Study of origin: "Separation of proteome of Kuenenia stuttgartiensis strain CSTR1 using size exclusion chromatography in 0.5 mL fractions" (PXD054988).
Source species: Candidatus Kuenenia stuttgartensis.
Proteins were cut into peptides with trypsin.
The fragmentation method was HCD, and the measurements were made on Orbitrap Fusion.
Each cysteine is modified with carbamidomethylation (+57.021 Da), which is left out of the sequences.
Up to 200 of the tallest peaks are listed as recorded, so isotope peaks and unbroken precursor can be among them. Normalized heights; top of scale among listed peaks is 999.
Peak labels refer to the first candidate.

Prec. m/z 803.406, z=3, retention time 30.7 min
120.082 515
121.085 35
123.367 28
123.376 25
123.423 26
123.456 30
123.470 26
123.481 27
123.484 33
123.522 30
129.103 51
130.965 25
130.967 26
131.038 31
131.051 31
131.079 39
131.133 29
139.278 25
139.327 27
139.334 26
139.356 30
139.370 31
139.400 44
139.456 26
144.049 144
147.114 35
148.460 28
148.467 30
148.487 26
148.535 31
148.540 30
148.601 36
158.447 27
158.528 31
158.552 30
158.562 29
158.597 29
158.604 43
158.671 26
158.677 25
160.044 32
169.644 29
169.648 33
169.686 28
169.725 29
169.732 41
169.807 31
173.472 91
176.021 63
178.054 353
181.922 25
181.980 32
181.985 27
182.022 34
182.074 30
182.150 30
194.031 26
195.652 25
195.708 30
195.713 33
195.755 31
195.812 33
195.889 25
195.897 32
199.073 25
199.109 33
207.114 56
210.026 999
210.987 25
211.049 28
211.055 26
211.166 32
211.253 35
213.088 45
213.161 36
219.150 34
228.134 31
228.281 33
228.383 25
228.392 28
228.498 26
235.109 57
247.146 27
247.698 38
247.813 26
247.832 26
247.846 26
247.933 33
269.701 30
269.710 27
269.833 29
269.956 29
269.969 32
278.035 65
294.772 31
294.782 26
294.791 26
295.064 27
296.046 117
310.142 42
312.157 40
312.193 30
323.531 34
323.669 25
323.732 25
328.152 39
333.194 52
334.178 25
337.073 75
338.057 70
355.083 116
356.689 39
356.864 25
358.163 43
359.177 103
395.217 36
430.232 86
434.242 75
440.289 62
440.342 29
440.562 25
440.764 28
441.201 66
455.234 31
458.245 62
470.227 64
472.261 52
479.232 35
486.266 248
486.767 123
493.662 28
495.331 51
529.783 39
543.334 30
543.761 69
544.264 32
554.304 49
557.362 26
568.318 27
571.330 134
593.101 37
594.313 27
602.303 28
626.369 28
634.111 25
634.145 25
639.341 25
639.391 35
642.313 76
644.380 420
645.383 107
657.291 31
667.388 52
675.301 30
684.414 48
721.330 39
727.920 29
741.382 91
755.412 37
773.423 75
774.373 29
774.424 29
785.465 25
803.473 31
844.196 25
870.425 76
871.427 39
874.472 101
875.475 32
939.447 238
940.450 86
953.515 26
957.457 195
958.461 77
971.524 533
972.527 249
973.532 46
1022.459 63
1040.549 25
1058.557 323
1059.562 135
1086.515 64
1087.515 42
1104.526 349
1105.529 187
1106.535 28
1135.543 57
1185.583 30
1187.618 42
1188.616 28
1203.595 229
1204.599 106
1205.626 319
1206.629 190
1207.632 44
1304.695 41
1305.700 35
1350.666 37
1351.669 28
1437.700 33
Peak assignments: 147.114 y1; 333.194 y2; 434.242 y3; 644.380 y5; 773.423 y6; 874.472 y7; 971.524 y8; 486.266 y8^2+; 1058.557 y9; 529.783 y9^2+; 1205.626 y10; 1304.695 y11; 430.232 b4; 642.313 b6; 741.382 b7; 870.425 b8; 957.457 b9; 479.232 b9^2+; 1104.526 b10; 1203.595 b11; 602.303 b11^2+; 1350.666 b12; 1437.700 b13; 129.103 y1-H2O; 626.369 y5-H2O; 755.412 y6-H2O; 953.515 y8-H2O; 1040.549 y9-H2O; 1187.618 y10-H2O; 594.313 y10-H2O^2+; 939.447 b9-H2O; 470.227 b9-H2O^2+; 1086.515 b10-H2O; 543.761 b10-H2O^2+; 1185.583 b11-H2O; 199.109 internal PT; 207.114 internal SF-CO; 213.088 internal PD; 219.150 internal FV-CO; 235.109 internal SF; 247.146 internal FV; 310.142 internal PTE-H2O; 312.157 internal PDV; 312.193 internal PLT; 328.152 internal PTE; 334.178 internal SFV; 441.201 internal PDVE; 639.341 internal PTEPLT; 675.301 internal PDVESF; 120.082 F immonium; 121.085 F immonium isotope; 486.767 y8^2+ isotope; 544.264 b10-H2O^2+ isotope; 645.383 y5 isotope; 774.424 y6 isotope; 871.427 b8 isotope; 875.475 y7 isotope; 940.450 b9-H2O isotope; 958.461 b9 isotope; 972.527 y8 isotope; 973.532 y8 2nd isotope; 1059.562 y9 isotope; 1087.515 b10-H2O isotope; 1105.529 b10 isotope; 1106.535 b10 2nd isotope; 1188.616 y10-H2O isotope; 1204.599 b11 isotope; 1206.629 y10 isotope; 1207.632 y10 2nd isotope; 1305.700 y11 isotope; 1351.669 b12 isotope
Match: KTEAPDVESFVFSPTEPLTWK
Reliability: high, 99%
Other contenders: -
Modified residues: none; Elemental formula: C112H166N24O35; Monoisotopic mass: 2407.1947 Da; Explained intensity: 53%; Cleavages seen: 15 of 20; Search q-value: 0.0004; Observed mass: 2407.196 Da